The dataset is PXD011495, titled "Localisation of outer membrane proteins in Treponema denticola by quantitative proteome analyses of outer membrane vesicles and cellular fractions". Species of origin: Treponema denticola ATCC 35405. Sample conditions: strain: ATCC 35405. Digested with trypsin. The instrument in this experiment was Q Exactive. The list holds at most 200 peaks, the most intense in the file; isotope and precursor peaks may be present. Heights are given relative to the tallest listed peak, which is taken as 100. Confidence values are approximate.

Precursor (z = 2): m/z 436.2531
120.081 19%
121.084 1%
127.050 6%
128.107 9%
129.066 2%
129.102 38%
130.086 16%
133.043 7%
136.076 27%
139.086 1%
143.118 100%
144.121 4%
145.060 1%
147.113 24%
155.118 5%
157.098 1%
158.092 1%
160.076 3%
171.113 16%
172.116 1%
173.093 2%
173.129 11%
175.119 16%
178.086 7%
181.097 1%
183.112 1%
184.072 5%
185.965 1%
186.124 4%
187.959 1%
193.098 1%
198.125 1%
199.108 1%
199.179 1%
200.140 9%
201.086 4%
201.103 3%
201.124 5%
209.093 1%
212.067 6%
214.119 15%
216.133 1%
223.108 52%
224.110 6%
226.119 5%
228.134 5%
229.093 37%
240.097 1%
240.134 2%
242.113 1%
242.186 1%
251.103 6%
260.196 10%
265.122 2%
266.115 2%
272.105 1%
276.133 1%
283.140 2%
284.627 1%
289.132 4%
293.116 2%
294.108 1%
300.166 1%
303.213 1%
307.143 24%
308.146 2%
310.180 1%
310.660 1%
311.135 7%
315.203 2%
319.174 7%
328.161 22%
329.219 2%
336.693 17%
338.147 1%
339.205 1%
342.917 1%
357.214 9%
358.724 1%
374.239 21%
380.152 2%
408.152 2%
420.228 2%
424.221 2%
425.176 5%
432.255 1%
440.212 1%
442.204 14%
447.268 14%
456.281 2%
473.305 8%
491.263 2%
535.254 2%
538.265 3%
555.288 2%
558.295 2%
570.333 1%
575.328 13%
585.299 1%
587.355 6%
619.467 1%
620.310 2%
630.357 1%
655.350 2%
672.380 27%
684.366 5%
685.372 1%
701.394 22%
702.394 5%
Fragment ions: 147.113 y1 +K, 260.196 y2 +I, 374.239 y3 +N, 473.305 y4 +V, 587.355 y5 +N, 701.394 y6 +N, 171.113 b2 +AV, 129.102 y1-H2O, 130.086 y1-NH3, 242.186 y2-H2O, 357.214 y3-NH3, 456.281 y4-NH3, 684.366 y6-NH3, 143.118 a2, 328.161 int VNN, 442.204 int NNVN, 144.121 a2 M+1, 172.116 b2 M+1, 685.372 y6-NH3 M+1, 702.394 y6 M+1
Matches:
1) AVNNVNIK (99%)
Calculated monoisotopic mass: 870.4923 Da; Precursor mass error: -0.8 ppm; Share of listed intensity explained: 41%; Cleavages seen: 6 of 7; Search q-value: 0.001; Protein's organism: Treponema denticola; Neutral mass: 870.492 Da